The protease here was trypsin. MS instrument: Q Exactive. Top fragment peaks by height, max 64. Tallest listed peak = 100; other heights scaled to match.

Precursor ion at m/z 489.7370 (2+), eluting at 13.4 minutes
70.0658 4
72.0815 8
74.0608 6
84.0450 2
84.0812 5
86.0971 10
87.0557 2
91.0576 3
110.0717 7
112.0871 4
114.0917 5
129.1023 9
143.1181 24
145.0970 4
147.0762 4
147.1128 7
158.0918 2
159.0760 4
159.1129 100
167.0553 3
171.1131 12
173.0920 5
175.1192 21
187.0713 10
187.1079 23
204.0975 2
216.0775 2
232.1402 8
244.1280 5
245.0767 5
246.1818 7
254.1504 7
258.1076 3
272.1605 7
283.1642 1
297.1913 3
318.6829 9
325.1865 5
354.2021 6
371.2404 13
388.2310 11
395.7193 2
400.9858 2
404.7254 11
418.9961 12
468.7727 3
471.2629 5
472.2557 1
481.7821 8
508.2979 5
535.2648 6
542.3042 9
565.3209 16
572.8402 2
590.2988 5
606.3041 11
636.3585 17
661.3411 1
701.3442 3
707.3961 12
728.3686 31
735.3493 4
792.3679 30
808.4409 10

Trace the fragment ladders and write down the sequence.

The precursor at m/z 489.7370, charge 2+, has a neutral mass of 977.459 Da.

Start at 19.018 (water plus a proton) and follow the y series from the C-terminus:
y1 175.1192: +156.1014 = R
y2 232.1402: +57.0210 = G
y ion 388.2310: +156.0908 = perhaps R, or G + V (order unknown)
y ion 535.2648: +147.0338 = M(+15.99)
y ion 606.3041: +71.0393 = A
y ion 735.3493: +129.0452 = E
y ion 792.3679: +57.0186 = G
Delta mass, final y ion to intact peptide (MH+): 186.10 = perhaps W, or S + V (order unknown)

We read the b series from the N-terminus, starting from a proton (1.007):
b2 187.1079: +186.1006 = perhaps S + V (order unknown)
b3 244.1280: +57.0201 = G

Sequence with mass gaps: [186.1006 Da]GEAM(+15.99)[156.0908 Da]GR.

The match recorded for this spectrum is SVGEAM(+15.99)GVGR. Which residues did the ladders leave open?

186.1006 Da is SV, whose residues add up to 186.100.
156.0908 Da is GV, whose residues add up to 156.090.
The whole peptide comes to 977.460 Da, against 977.459 measured.

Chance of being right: 99%
Ion assignments:
- y1, 175.1192
- y2, 232.1402
- y4, 388.2310
- y5, 535.2648
- y6, 606.3041
- y7, 735.3493
- y8, 792.3679
- b2, 187.1079
- b3, 244.1280
- y1-NH3, 158.0918
- y6-CH4SO, 542.3042
- y8-CH4SO, 728.3686
- a2, 159.1129
- int. GEA, 258.1076
- imm V, 72.0815
- imm E-H2O, 84.0450
- imm R-NH3, 112.0871